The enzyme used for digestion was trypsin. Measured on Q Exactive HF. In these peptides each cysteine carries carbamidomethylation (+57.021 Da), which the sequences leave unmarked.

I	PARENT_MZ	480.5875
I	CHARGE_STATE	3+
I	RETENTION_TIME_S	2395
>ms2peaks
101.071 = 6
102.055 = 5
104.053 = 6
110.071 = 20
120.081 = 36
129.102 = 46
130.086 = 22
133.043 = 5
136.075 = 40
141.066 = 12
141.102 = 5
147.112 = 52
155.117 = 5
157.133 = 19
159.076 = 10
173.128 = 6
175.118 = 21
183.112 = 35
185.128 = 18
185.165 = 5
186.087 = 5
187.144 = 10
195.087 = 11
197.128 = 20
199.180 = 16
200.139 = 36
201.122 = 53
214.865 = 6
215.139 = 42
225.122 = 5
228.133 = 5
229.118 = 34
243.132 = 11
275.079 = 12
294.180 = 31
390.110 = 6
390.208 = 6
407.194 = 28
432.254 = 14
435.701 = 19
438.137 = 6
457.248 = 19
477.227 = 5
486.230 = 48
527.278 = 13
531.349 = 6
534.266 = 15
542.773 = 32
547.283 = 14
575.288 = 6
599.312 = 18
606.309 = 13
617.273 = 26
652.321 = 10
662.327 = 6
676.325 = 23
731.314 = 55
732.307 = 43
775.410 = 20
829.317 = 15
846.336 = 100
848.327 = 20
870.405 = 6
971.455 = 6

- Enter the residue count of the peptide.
  The peptide is 13 residues long.

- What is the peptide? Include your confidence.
  ELLLTGHEDGTVR
Posterior probability: 99%
Alternatives: none in contention

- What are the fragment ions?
  a1 at 102.055, H immonium at 110.071, y1 at 175.118, a2 at 215.139, b2-H2O at 225.122, b2 at 243.132, y7^2+ at 407.194, y4 at 432.254, y8^2+ at 435.701, y9-H2O^2+ at 477.227, y9^2+ at 486.230, y10^2+ at 542.773, y5 at 547.283, y11^2+ at 599.312, y6 at 676.325, y8 at 870.405, y9 at 971.455